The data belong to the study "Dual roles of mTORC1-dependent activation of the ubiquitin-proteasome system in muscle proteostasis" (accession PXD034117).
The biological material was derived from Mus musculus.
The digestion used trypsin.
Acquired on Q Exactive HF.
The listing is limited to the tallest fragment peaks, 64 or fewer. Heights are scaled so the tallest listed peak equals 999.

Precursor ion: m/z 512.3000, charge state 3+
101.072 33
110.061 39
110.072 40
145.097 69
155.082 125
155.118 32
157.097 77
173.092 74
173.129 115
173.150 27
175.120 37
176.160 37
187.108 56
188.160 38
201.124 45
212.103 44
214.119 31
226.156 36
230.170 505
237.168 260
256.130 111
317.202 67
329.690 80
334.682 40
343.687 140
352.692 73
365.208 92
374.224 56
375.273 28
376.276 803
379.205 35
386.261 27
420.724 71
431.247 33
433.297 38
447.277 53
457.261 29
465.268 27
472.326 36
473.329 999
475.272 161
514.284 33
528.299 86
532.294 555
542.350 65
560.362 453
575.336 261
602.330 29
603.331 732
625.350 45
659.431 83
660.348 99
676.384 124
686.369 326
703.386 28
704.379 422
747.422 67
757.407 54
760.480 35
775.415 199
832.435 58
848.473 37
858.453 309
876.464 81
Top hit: (tmt)-SGTGATATVSPK(tmt) - very high, 99%
Monoisotopic mass: 1533.8768 Da | Bond coverage: 11 of 11 | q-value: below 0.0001 | Source protein: Actin-histidine N-methyltransferase (Setd3, Q91WC0) | Protein positions: 12-23
What each peak is: 473.33 y2, 376.28 y1, 603.33 b5, 532.29 b4, 230.17 intact tag, 560.36 y3, 704.38 b6, 686.37 b6-H2O, 858.45 b8-H2O, 575.34 a5, 237.17 y2++, 775.42 b7, 475.27 b3, 155.08 int(AT-H2O), 676.38 a6, 173.13 int(TV-CO), 659.43 y4, 876.46 b8, 173.09 int(AT), 145.10 int(AT-CO), 747.42 a7, 317.20 b1, 542.35 y3-H2O, 374.22 b2, 187.11 int(VS), 757.41 b7-H2O, 447.28 a3, 201.12 int(TV), 848.47 a8, 760.48 y5, 514.28 b4-H2O, 457.26 b3-H2O